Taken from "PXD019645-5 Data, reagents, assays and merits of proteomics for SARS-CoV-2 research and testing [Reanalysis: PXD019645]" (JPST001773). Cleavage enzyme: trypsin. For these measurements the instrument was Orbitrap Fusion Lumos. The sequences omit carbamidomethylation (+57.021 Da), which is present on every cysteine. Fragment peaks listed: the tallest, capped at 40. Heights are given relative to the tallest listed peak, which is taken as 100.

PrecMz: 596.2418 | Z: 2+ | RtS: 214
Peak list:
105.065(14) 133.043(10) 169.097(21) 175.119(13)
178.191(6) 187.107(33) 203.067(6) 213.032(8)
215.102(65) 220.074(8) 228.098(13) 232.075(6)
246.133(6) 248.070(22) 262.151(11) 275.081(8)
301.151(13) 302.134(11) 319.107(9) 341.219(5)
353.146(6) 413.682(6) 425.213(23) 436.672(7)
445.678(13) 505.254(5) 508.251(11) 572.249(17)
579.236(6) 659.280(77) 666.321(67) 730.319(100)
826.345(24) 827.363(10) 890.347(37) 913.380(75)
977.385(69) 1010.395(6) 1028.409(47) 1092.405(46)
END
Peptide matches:
* VDSCASM(ox)YSR | near certain
Chemical formula: C46H74N14O19S2 | Calculated monoisotopic mass: 1190.4696 Da | Backbone bonds with an ion: 9 of 9 | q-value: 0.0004 | Neutral mass: 1190.469 Da | Order not fixed by the main ion series: none
Matched peaks:
imm. C(cam)	133.043
y1	175.119
a2	187.107
internal-DS	203.067
b2	215.102
internal-SC-CO	220.074
internal-CA	232.075
internal-SC	248.070
y2	262.151
b3	302.134
internal-SCA	319.107
y7-CH4SO(2+)	413.682
y3	425.213
y7-H2O(2+)	436.672
y7(2+)	445.678
y4-CH4SO	508.251
y4	572.249
y5	659.280
y6-CH4SO	666.321
y6	730.319
y7-CH4SO	826.345
y7	890.347
y8-CH4SO	913.380
y8	977.385
y9-CH4SO	1028.409
y9	1092.405